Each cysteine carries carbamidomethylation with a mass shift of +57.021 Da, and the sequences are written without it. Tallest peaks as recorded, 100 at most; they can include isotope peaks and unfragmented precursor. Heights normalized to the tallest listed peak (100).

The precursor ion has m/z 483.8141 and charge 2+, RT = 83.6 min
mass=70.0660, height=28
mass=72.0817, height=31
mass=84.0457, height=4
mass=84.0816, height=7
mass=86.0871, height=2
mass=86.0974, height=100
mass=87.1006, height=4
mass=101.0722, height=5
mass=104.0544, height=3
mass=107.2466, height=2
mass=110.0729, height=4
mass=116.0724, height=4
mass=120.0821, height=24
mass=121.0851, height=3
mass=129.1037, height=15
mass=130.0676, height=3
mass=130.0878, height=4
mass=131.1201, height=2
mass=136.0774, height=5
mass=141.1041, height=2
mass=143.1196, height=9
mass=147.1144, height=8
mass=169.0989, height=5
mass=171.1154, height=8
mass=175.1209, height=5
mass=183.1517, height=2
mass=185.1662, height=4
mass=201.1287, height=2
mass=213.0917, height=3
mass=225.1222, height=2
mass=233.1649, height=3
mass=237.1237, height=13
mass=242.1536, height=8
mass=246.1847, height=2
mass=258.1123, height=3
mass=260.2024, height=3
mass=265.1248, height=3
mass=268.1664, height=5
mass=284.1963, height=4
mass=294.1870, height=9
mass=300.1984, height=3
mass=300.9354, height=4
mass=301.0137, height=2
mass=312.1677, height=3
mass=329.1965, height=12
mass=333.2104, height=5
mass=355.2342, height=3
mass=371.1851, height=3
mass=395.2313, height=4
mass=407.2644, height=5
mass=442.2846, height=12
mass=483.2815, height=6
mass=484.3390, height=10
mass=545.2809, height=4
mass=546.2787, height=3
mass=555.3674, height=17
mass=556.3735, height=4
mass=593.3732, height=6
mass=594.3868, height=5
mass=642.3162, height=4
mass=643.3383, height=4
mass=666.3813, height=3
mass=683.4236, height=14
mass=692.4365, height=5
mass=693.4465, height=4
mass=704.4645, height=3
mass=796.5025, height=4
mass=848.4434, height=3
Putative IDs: {"GLLQLLPGR": "very strong, 99%"}
Modified residues: none | Precursor mass error: +11.8 ppm | Intensity explained: 50% | Backbone bonds with an ion: 6 of 8 | Protein's organism: Homo sapiens | Specificity: one end was not made by the enzyme | Stretches of unproven order: G1-L2, P7-G8
Fragment assignments:
  175.1209 y1
  329.1965 y3
  442.2846 y4
  555.3674 y5
  683.4236 y6
  796.5025 y7
  171.1154 b2
  284.1963 b3
  312.1677 y3-NH3
  666.3813 y6-NH3
  395.2313 b4-NH3
  143.1196 a2
  242.1536 internal LQ
  268.1664 internal LPG
  70.0660 immonium P
  84.0457 immonium Q-NH3
  86.0974 immonium L/I
  101.0722 immonium Q
  87.1006 immonium L/I iso1
  556.3735 y5 iso1

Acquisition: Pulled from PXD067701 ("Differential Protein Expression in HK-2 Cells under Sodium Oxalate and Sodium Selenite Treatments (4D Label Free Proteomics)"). Derived from Homo sapiens. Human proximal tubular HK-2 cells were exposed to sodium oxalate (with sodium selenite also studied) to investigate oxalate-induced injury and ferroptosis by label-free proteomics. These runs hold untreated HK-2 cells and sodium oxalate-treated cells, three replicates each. Proteins were digested with trypsin. The mass spectrometer used was Q Exactive, with HCD as the fragmentation method.